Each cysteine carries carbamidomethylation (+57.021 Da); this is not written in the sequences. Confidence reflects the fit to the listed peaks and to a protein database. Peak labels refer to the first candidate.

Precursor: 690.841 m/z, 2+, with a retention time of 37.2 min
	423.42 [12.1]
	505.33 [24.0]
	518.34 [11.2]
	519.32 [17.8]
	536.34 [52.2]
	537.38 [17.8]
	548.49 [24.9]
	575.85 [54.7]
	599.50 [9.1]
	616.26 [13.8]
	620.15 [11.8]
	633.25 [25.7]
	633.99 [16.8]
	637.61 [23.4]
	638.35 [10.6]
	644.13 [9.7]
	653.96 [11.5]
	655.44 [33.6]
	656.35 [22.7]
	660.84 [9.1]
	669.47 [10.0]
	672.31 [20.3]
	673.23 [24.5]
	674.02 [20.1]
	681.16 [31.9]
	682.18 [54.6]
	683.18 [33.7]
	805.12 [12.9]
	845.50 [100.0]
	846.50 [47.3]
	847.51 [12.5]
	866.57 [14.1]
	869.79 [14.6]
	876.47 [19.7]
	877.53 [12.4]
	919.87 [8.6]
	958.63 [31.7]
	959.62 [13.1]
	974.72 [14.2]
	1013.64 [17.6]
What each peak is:
505.33 → y4
845.50 → y7 +PQD
958.63 → y8 +L
548.49 → y9^2 +H
536.34 → b5
876.47 → b8 +PQD
518.34 → b5-18
519.32 → b5-17
423.42 → y7^2 or b4
633.25 → b6 or y11^2
682.18 → precursor-18^2
537.38 → b5 isotope
846.50 → y7 isotope
877.53 → b8 isotope
959.62 → y8 isotope
Candidate: N[+0.9840]GLHLPQDTQEK (more likely than not, 65%) or other (less likely, 35%)

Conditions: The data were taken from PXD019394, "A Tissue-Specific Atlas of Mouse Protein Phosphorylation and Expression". Species sampled: Mus musculus. The sample: run type: fraction series; material: brain; extract: whole proteome, in-gel tryptic digest; fraction: 6. Proteins were proteolysed with trypsin. Note that the data were acquired on LTQ Orbitrap with CID fragmentation. Expect fragment mass errors of up to 0.5 m/z.